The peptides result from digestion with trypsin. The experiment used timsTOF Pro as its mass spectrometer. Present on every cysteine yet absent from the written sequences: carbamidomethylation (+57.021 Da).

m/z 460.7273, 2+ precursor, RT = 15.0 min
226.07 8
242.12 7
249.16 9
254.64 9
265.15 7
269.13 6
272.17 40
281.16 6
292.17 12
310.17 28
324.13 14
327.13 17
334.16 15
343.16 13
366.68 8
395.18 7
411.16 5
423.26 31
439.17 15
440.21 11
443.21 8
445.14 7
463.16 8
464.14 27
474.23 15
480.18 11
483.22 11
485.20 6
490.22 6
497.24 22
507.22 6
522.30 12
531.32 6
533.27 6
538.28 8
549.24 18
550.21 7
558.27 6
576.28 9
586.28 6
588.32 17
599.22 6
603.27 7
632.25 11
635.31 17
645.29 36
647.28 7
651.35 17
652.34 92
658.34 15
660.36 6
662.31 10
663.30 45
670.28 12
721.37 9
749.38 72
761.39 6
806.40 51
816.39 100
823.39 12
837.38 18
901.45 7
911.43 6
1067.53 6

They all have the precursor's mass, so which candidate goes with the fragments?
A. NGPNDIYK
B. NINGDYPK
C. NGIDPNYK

NGPNDIYK (A). Number of matched b and y ions: 7 for A, 1 for B and 4 for C.

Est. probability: 99%
Peak labels:
269.13: b3
292.17: y2-H2O
310.17: y2
327.13: int. PND
366.68: y6-NH3++
395.18: y7-NH3++
423.26: y3
440.21: int. PNDI
480.18: b5-H2O
538.28: y4
603.27: int. PNDIY
635.31: y5-NH3
652.34: y5
749.38: y6
806.40: y7